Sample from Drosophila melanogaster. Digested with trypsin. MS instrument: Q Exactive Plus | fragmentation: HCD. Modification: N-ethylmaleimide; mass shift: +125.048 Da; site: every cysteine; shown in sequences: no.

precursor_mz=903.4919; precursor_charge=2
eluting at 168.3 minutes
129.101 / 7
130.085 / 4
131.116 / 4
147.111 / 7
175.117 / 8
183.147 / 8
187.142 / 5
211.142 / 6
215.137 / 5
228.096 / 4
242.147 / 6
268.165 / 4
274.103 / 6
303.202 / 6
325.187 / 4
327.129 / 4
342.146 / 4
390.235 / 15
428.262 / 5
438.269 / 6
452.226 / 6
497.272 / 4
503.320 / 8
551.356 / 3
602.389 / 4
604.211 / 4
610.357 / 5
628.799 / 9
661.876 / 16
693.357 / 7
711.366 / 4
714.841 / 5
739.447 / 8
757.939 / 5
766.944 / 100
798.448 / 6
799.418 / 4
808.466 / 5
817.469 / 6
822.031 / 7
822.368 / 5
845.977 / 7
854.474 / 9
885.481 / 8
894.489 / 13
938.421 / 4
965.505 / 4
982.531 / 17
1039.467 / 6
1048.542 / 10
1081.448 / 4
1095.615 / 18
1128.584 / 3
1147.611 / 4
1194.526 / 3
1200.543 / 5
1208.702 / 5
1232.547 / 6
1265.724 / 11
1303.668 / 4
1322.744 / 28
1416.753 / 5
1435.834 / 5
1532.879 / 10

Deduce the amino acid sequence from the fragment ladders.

Precursor m/z 903.4919 at 2+ works out to 1804.969 Da neutral mass.

From a start of water plus a proton (19.018), the y ions read from the C-terminal end:
y1 147.111: +128.093 = K
y(n) 303.202: +156.091 = a mass that would fit R, or G + V
y(n) 390.235: +87.033 = S
y(n) 503.320: +113.085 = L/I
y(n) 602.389: +99.069 = V
y(n) 739.447: +137.058 = H
y(n) 854.474: +115.027 = D
y(n) 982.531: +128.057 = Q
y(n) 1095.615: +113.084 = L/I
y(n) 1208.702: +113.087 = L/I
y(n) 1265.724: +57.022 = G
y(n) 1322.744: +57.020 = G
y(n) 1435.834: +113.090 = L/I
y(n) 1532.879: +97.045 = P
Last y ion to MH+: 273.10 = a mass that would fit S + W

b series, N-terminal residue first, counted from a proton (1.007):
b(n) 274.103: +273.096 = a mass that would fit S + W
b(n) 711.366: +437.263 = an unassigned stretch
b(n) 1303.668: +592.302 = an unassigned stretch
b(n) 1416.753: +113.085 = L/I

Result: {273.096}PLGGLLQDHVLS{156.091}K, incomplete where a mass is shown. Each L may be isoleucine.

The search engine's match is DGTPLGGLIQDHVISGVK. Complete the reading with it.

273.096: DGT, 273.096 by calculation
156.091: GV, 156.090 by calculation
Total: 1804.968 Da calculated, 1804.969 Da from the precursor.

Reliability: 99%
Identified fragments:
147.111,y1
303.202,y3
390.235,y4
503.320,y5
602.389,y6
739.447,y7
854.474,y8
982.531,y9
1095.615,y10
1208.702,y11
1265.724,y12
1322.744,y13
661.876,y13^2
1435.834,y14
1532.879,y15
766.944,y15^2
817.469,y16^2
845.977,y17^2
274.103,b3
711.366,b8
1303.668,b13
1416.753,b14
130.085,y1-NH3
965.505,y9-NH3
757.939,y15-H2O^2
808.466,y16-H2O^2
693.357,b8-H2O
894.489,precursor-H2O^2
268.165,internal PLG
325.187,internal PLGG
438.269,internal PLGGL
551.356,internal PLGGLI